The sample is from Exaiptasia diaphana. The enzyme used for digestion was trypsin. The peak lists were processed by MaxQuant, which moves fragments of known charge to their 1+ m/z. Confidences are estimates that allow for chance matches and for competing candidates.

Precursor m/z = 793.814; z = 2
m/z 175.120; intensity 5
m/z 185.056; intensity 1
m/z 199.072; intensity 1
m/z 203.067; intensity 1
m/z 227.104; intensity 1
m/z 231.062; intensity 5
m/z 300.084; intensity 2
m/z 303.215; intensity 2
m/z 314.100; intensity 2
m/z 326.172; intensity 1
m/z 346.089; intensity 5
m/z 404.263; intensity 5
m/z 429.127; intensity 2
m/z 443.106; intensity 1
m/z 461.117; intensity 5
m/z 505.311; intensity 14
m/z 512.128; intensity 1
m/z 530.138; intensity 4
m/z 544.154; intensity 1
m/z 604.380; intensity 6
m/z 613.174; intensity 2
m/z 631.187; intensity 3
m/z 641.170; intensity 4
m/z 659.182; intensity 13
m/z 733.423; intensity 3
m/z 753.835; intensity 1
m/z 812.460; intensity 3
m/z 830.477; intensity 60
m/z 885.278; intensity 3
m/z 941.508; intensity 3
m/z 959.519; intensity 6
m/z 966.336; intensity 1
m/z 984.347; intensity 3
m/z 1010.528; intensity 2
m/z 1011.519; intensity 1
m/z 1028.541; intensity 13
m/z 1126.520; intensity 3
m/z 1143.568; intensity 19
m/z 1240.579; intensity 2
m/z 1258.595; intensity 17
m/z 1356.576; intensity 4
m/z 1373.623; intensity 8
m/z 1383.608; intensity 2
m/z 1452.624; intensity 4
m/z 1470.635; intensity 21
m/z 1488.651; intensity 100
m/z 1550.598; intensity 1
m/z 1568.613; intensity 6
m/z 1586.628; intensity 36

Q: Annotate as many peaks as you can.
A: {"175.120": "y1 +R", "303.215": "y2 +K", "404.263": "y3 +T", "505.311": "y4 +T", "604.380": "y5 +V", "733.423": "y6 +E", "830.477": "y7 +P", "959.519": "y8 +E", "1126.520": "y9 +S[Phospho]", "1356.576": "y11 +DD", "231.062": "b2 +DD", "346.089": "b3 +D", "461.117": "b4 +D", "812.460": "y7-H2O", "941.508": "y8-H2O", "1028.541": "y9-H3PO4", "1143.568": "y10-H3PO4", "1258.595": "y11-H3PO4", "1373.623": "y12-H3PO4", "443.106": "b4-H2O", "530.138": "b5-H3PO4", "659.182": "b6-H3PO4", "885.278": "b8-H3PO4", "984.347": "b9-H3PO4", "203.067": "a2", "1586.628": "prec", "227.104": "int(EP)", "326.172": "int(PEV)"}

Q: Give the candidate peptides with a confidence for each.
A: DDDDS[Phospho]EPEVTTKR, secure

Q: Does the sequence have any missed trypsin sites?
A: The chain stayed uncut after K12, which makes 1.

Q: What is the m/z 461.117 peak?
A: The signal at m/z 461.117 corresponds to b4, namely the first 4 residues (DDDD), charge 1+.